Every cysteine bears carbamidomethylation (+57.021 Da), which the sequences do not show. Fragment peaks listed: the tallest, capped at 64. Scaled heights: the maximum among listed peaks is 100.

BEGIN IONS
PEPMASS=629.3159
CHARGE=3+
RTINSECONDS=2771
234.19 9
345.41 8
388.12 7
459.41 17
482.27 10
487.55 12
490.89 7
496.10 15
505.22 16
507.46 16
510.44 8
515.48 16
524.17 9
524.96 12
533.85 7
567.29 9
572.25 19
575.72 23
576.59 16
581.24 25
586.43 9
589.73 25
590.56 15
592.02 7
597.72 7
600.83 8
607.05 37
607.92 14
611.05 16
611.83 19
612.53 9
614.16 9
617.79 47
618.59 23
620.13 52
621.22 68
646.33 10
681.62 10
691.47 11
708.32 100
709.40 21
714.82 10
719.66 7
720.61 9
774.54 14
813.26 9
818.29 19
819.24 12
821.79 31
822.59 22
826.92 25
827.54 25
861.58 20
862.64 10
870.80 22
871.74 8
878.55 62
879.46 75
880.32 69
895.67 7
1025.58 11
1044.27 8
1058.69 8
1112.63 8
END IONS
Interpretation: KDSKPAFSFGISNGSESK (almost certain, 99%)
Chemical formula: C82H128N22O29; Calculated mass: 1884.9218 Da; Cleavages seen: 9 of 17; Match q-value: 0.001; From protein: Nucleoporin NUP2 (NUP2, P32499); Organism: Saccharomyces cerevisiae; Residues whose order the peaks leave open: D2-K4, P5-F7, G10-I11, G14-E16, S17-K18
Matched peaks:
| m/z | ion |
|---|---|
| 234.19 | y2 |
| 459.41 | b4 |
| 496.10 | b9-18^2 |
| 505.22 | b9^2 |
| 507.46 | y5 |
| 621.22 | y6 |
| 681.62 | b13-18^2 |
| 691.47 | y7-17 |
| 708.32 | y7 |
| 709.40 | y7 isotope |
| 714.82 | y14^2 |
| 774.54 | b7 |
| 821.79 | y16^2 or y8 |
| 826.92 | b16^2 |
| 861.58 | b8 |
| 862.64 | b8 isotope |
| 870.80 | b17^2 or y17-18^2 |
| 878.55 | y9 |
| 879.46 | y17^2 |
| 1025.58 | y10 |
| 1112.63 | y11 |

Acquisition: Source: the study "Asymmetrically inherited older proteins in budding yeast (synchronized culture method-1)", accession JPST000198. Sampled organism(s): Saccharomyces cerevisiae. The study looks for older proteins that are asymmetrically kept by budding yeast mother cells during division. Cells were synchronized in G1 with alpha-factor mating pheromone, then grown through one cycle while newly made proteins were labelled with a stable isotope amino acid. Mother and daughter cells were then separated and analysed in three datasets, each split into fractions. Sample conditions: material: daughter cells; treatment: alpha-factor synchronization; time: one cell cycle after G1 release; fraction: fraction 21. Digestion enzyme: trypsin. Data were collected on LTQ Orbitrap. Fragments were measured at unit resolution, so match them within 0.5 m/z.